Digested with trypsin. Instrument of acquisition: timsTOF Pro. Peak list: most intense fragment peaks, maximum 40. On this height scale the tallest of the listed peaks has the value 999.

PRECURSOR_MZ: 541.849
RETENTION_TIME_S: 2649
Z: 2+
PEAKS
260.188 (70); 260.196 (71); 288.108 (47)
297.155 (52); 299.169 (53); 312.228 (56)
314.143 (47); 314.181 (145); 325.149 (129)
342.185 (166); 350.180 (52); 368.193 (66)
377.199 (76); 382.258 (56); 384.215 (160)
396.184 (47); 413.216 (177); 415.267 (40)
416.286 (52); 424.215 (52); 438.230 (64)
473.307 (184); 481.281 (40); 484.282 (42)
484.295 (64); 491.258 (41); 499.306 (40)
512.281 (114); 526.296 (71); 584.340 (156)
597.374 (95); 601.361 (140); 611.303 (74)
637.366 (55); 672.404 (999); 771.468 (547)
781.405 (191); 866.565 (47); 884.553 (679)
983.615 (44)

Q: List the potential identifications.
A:
* VVLVAQGGVIK	99%

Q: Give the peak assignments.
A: 260.196: y2 | 416.286: y4 | 473.307: y5 | 601.361: y6 | 672.404: y7 | 771.468: y8 | 884.553: y9 | 983.615: y10 | 312.228: b3 | 584.340: y6-NH3 | 299.169: int. VAQ | 314.143: int. AQGG

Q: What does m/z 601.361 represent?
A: The signal at m/z 601.361 is annotated y6: the last 6 residues (QGGVIK), charge 1+.

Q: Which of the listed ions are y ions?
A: y2, y4, y5, y6, y7, y8, y9 and y10.

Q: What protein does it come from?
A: Versican core protein (vcanb, A0A8K9X144, Oncorhynchus mykiss), residues 94 to 104 (other genes whose proteins hold it: 4).